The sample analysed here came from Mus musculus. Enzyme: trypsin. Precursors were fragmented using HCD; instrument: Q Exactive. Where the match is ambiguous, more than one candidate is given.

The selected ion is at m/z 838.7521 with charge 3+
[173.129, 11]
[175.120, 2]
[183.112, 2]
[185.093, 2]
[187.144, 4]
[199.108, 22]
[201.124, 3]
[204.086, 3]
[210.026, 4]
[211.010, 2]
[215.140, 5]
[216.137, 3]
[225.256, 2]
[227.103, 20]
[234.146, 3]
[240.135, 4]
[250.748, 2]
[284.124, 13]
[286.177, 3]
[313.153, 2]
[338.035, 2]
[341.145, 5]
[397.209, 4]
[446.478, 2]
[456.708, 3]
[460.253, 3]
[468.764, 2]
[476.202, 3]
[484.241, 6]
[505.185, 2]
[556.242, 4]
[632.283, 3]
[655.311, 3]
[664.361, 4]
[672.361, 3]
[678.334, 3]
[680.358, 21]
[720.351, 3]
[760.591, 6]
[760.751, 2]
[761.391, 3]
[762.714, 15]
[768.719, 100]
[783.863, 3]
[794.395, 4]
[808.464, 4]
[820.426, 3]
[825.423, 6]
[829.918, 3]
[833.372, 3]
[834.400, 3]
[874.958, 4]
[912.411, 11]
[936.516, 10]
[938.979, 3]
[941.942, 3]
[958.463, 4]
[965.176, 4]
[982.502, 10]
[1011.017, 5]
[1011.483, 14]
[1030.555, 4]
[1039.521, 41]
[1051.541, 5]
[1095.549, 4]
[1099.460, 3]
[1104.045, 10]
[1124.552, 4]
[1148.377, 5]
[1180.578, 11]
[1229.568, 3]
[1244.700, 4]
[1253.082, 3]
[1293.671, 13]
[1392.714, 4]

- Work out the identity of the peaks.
  a2 183.11; y3++ 199.11; y2-H2O 216.14; y2 234.15; int PEG 284.12; int PEGG 341.15; y3 397.21; y8-NH3++ 460.25; y8++ 468.76; y4 484.24; y6 680.36; y13++ 761.39; y21+++ 768.72; y7 808.46; y14++ 825.42; y15++ 874.96; y8 936.52; y16++ 938.98; y17++ 982.50; y18++ 1011.02; y19++ 1039.52; y9 1051.54; y20++ 1104.05; y10 1180.58; y11 1293.67

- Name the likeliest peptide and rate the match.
  (pyro)-QVPEGGSQVQEVLEDQKPVSYSK, very high, 99%